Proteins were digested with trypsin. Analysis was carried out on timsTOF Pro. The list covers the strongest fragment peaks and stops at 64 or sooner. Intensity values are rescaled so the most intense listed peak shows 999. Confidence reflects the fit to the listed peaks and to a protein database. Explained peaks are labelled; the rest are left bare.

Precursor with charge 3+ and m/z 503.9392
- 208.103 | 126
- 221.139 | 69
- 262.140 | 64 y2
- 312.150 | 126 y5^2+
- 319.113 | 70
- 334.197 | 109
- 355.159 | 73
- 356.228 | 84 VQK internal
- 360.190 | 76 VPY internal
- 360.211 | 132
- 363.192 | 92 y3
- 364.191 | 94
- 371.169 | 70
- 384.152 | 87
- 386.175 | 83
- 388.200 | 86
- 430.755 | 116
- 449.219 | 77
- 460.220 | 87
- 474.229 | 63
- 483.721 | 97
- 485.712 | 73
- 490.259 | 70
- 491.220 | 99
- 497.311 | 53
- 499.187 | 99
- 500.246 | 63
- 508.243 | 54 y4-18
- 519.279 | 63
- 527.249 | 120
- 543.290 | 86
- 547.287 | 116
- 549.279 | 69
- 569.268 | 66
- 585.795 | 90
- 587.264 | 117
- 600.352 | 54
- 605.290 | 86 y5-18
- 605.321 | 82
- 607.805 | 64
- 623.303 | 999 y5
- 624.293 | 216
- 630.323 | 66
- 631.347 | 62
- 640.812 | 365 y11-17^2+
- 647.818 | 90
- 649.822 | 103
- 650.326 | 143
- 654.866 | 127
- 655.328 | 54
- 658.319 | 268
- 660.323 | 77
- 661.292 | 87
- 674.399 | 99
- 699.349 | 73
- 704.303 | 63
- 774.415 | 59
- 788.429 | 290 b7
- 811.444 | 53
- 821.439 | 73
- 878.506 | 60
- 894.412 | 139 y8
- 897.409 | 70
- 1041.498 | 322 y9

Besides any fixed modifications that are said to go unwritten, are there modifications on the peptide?
Nope.

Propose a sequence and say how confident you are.
LVQKFGDVPYTDK [0.99]

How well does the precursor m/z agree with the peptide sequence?
That is an error of +5.5 ppm, since the calculated m/z is 503.9364.